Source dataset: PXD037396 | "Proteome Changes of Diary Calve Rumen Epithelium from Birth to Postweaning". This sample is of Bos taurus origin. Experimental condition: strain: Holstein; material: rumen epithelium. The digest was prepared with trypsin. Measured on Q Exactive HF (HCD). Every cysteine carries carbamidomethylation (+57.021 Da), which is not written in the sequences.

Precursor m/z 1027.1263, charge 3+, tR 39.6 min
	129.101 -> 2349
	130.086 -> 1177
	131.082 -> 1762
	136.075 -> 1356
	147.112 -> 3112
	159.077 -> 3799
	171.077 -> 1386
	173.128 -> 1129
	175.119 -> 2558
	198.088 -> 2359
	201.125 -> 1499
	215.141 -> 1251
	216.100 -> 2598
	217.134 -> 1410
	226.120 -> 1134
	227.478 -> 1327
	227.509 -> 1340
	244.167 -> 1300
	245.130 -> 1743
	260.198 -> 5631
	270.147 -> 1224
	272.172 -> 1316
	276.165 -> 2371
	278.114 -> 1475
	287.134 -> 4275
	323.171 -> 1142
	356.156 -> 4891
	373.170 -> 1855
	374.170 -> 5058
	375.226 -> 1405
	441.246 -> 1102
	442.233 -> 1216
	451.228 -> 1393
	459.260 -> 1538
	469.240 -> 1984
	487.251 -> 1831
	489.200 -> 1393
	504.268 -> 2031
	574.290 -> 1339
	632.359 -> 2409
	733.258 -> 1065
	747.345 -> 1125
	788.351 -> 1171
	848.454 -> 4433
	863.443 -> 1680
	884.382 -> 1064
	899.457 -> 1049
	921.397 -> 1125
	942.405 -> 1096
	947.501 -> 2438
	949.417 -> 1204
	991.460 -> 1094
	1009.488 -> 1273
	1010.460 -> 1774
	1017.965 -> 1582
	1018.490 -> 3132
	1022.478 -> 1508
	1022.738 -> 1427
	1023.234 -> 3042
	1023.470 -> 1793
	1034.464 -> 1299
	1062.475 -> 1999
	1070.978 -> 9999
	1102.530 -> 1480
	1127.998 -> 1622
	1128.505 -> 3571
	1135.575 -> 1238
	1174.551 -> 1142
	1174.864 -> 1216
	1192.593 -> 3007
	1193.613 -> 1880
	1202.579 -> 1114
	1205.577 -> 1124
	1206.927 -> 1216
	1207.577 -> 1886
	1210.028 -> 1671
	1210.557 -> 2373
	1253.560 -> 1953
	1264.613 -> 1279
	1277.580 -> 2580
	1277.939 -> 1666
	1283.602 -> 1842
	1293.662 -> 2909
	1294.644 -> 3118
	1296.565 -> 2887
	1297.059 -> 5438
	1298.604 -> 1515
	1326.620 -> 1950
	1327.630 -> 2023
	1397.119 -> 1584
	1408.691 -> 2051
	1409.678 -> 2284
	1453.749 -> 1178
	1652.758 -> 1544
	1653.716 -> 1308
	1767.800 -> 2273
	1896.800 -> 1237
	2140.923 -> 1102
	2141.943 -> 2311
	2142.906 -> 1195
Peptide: SAQSLSSYN(deam)PFEDEDDTGSTVSEKEDIK
Chance of being right: 0.70
Runners-up: SAQSLSSYNPFEDEDDTGSTVSEKEDIK via the M+1 peak, 0.20
The extra dalton could be deamidation or an isotope peak.
From protein: Protein kinase C and casein kinase substrate in neurons 2 (PACSIN2, Q1RMR9)
Residues: 354-381
Identified fragments, assuming the first: 129.101 [y1-H2O+], 130.086 [y1-NH3+], 131.082 [a2+], 136.075 [immonium Y], 147.112 [y1+], 159.077 [b2+], 173.128 [int(SL-CO)], 198.088 [int(QS-H2O)], 201.125 [int(SL)], 216.100 [int(QS)], 217.134 [int(PF-CO)], 245.130 [int(PF)], 260.198 [y2+], 287.134 [b3+], 356.156 [b4-H2O+], 374.170 [b4+], 375.226 [y3+], 459.260 [a5+], 469.240 [b5-H2O+], 487.251 [b5+], 489.200 [int(N(deam)PFE)], 504.268 [y4+], 574.290 [b6+], 632.359 [y5+], 884.382 [y16++], 921.397 [b9-H2O+], 947.501 [y8+], 1062.475 [y19-NH3++], 1070.978 [y19++], 1128.505 [y20++], 1135.575 [y10+], 1192.593 [y11+], 1210.028 [y21++], 1253.560 [y22++], 1293.662 [y12+], 1297.059 [y23++], 1397.119 [y25++], 1408.691 [y13+], 1652.758 [y15+], 1767.800 [y16+], 1896.800 [y17+], 2140.923 [y19+], 2141.943 [y19+ isotope]